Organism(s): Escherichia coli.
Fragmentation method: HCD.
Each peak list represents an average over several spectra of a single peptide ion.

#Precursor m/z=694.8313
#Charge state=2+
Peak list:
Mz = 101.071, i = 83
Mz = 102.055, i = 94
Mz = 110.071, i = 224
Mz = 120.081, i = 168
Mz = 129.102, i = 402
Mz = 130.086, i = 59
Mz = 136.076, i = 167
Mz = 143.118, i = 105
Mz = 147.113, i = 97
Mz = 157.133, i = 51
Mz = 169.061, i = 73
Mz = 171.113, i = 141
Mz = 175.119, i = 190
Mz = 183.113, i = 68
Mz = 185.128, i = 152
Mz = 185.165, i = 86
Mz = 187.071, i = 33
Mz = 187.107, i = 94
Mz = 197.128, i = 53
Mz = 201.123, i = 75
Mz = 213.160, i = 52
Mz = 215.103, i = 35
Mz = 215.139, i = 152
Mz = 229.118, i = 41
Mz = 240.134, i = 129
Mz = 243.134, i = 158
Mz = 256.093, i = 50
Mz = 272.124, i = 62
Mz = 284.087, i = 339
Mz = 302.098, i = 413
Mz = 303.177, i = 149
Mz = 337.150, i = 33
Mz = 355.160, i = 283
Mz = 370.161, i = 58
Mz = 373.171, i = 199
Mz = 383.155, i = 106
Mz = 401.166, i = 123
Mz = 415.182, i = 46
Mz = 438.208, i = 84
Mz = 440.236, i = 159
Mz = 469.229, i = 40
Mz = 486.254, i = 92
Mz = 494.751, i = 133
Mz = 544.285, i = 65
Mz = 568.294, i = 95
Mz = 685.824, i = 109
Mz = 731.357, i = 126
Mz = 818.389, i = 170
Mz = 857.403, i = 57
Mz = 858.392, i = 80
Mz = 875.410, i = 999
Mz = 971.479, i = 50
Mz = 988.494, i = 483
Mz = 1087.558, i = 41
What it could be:
1) EGDVLGSYQHGAR [high]
Modifications: none | Chemical formula: C58H89N19O21 | Organism: Escherichia coli
Ion assignments: 175.119 = y_1, 303.177 = y_3, 440.236 = y_4, 568.294 = y_5, 731.357 = y_6, 818.389 = y_7, 875.410 = y_8, 438.208 = y_8^2+, 988.494 = y_9, 494.751 = y_9^2+, 1087.558 = y_10, 544.285 = y_10^2+, 187.071 = b_2, 302.098 = b_3, 401.166 = b_4, 857.403 = y_8-H2O, 169.061 = b_2-H2O, 284.087 = b_3-H2O, 383.155 = b_4-H2O, 102.055 = a_1, 373.171 = a_4, 685.824 = prec-H2O^2+, 143.118 = LG-CO internal, 171.113 = LG internal, 185.165 = VL-CO internal, 187.107 = DV-CO internal, 213.160 = VL internal, 215.103 = DV internal, 272.124 = GDV internal, 101.071 = Imm-Q, 110.071 = Imm-H, 136.076 = Imm-Y